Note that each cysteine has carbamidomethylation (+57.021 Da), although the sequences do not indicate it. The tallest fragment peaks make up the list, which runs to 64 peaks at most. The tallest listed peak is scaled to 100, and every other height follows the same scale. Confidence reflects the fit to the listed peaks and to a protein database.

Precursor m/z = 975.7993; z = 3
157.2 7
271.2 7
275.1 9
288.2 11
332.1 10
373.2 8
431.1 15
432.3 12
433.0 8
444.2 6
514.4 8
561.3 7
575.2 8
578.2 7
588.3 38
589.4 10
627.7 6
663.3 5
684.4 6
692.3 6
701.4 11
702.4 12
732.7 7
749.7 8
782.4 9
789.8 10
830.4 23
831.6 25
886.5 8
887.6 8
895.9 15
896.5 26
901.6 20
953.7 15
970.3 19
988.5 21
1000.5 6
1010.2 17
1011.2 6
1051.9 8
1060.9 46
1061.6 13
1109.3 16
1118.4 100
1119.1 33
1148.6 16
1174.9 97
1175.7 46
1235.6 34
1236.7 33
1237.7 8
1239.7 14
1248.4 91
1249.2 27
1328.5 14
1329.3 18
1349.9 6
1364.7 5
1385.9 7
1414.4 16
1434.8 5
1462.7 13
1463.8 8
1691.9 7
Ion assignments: y4 (432.3) | y6 (588.3) | y7 (701.4) | y8 (830.4) | y9 (901.6) | y10 (988.5) | y11 (1148.6) | y12 (1235.6) | y15 (1462.7) | y18++ (895.9) | y19++ (953.7) | y20++ (1010.2) | y21++ (1060.9) | y22++ (1118.4) | y23++ (1174.9) | y24++ (1248.4) | y25++ (1328.5) | b3 (271.2) | b4 (431.1) | b5 (578.2) | y5-NH3 (514.4) | y7-NH3 (684.4) | b5-NH3 (561.3) | a6 (663.3) | b15++ or y16++ (789.8) | y6 13C (589.4) | y12 13C (1236.7)
Top hit: VGNCFLDTLDRGDGGISCSAEIGVGVTR
Certainty: 99%
Modified residues: only the fixed ones
Mass error: +0.1 ppm
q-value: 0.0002
Residues the ladder does not order: V1-N3, R11-D13, G14-I16, G23-V24, G25-R28

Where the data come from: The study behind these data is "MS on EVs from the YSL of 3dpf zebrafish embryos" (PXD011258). The sample derives from Danio rerio. The sample: material: extracellular vesicles. The sample was digested using trypsin. Instrument used: LTQ Orbitrap. Fragmentation used: HCD. Fragments were measured at unit resolution, so match them within 0.5 m/z.